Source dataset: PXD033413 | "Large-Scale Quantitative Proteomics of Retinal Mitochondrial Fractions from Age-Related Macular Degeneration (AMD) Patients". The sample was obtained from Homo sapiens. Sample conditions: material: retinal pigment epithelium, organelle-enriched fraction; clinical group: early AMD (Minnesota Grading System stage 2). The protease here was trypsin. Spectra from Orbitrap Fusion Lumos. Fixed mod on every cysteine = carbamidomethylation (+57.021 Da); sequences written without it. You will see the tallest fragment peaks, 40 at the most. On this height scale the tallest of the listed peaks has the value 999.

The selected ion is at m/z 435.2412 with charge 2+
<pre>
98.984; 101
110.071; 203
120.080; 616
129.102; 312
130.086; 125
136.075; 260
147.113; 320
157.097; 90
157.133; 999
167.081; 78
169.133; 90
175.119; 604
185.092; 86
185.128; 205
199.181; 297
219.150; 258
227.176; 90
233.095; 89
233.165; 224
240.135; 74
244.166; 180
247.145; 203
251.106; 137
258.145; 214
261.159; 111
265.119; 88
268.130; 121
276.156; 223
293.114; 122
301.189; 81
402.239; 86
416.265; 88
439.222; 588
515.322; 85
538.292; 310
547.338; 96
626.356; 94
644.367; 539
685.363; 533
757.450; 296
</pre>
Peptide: ALFVYEK (confidence 0.99)
PTMs: none
Elemental formula: C43H64N8O11
Precursor mass error: -1.8 ppm
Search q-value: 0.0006
Protein match: E3 ubiquitin-protein ligase RNF167 (RNF167, Q9H6Y7)
Assignments: 120.08 = imm. F | 129.10 = y1-H2O+ | 130.09 = y1-NH3+ | 136.08 = imm. Y | 147.11 = y1+ | 157.13 = a2+ | 185.13 = b2+ | 219.15 = internal FV-CO | 233.17 = internal LF-CO | 247.15 = internal FV | 258.15 = y2-H2O+ | 261.16 = internal LF | 265.12 = internal YE-CO | 276.16 = y2+ | 293.11 = internal YE | 439.22 = y3+ | 538.29 = y4+ | 685.36 = y5+